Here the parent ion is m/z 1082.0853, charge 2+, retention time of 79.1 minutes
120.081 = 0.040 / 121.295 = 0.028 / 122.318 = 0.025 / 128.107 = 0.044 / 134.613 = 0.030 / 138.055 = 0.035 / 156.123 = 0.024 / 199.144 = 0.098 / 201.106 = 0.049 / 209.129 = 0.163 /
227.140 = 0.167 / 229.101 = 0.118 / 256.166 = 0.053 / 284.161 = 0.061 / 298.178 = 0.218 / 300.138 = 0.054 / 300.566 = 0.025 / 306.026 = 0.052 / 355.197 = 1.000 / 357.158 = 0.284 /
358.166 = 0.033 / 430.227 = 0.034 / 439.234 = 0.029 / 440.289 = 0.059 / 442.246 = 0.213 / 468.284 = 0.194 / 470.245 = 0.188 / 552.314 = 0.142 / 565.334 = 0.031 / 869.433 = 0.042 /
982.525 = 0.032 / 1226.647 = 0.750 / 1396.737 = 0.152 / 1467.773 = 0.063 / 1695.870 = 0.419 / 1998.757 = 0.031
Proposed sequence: [Acetyl]-IAAGLPMAGIPFLTTDLTYR (prob. 90%)
Mods: acetylation on the N-terminus
Elemental formula: C100H159N23O28S
Mass error: +5.3 ppm
Intensity explained: 87%
Backbone bonds with an ion: 12 of 19
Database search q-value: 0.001
Protein match: Transmembrane protein 126A (TMEM126A, Q9H061)
Precursor neutral mass: 2162.156 Da
Labelled peaks: imm(F) 120.081; a_1 128.107; a_2 199.144; internal PM-28 201.106; b_2-18 209.129; b_2 227.140; internal PM 229.101; b_3 298.178; internal PMA 300.138; b_4 355.197; internal PMAG 357.158; y_3 439.234; a_5 440.289; b_5 468.284; internal PMAGI 470.245; y_4 552.314; b_6 565.334; y_7 869.433; y_8 982.525; y_10 1226.647; y_12 1396.737; y_13 1467.773; y_15 1695.870

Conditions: The sample comes from Homo sapiens. Sample conditions: run type: fraction series; material: kidney cortex biopsy, pooled; fraction: gel slice 21. Protease for the digest: trypsin. What were the spectra measured on? Q Exactive HF.